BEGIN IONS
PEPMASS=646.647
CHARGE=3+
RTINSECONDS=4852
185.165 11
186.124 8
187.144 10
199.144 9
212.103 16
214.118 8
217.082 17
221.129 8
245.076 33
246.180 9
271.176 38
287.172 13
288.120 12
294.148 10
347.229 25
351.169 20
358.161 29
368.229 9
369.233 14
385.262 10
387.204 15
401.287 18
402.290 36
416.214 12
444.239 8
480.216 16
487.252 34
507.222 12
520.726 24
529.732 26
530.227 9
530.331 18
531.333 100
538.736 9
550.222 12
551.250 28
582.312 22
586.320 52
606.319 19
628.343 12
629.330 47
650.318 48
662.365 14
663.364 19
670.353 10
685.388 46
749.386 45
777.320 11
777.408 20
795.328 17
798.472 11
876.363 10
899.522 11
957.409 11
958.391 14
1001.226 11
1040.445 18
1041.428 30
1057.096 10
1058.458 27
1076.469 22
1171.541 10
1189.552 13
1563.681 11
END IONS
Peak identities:
294.148 y_2
351.169 y_3
480.216 y_4
551.250 y_5
650.318 y_6
749.386 y_7
1076.469 b_10
538.736 b_10 2+
1189.552 b_11
287.172 y_3-CH4SO
416.214 y_4-CH4SO
487.252 y_5-CH4SO
586.320 y_6-CH4SO
685.388 y_7-CH4SO
798.472 y_8-CH4SO
899.522 y_9-CH4SO
550.222 b_5-NH3
795.328 b_8-NH3
957.409 b_9-H2O
958.391 b_9-NH3
1058.458 b_10-H2O
529.732 b_10-H2O 2+
530.227 b_10-NH3 2+
1171.541 b_11-H2O
Likeliest peptide: QSDVHSGTYTIVVAEGM(ox)K
Confidence: fairly high
Also possible: none
Chemical formula: C82H132N22O30S
Monoisotopic mass: 1936.9200 Da
Share of listed intensity explained: 40%
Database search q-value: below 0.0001
Protein: Phosphofructokinase (pfk-1, Q8KC23)
Protein positions: 220-237
Protein's organism: Chlorobaculum tepidum
Order not fixed by the main ion series: Q1-T10, M17-K18

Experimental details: Source organism: Chlorobaculum tepidum TLS. Recorded for this sample: material: whole cell lysate; time: 20 hours post incubation. Enzyme used for proteolysis: trypsin. The fragmentation method was HCD.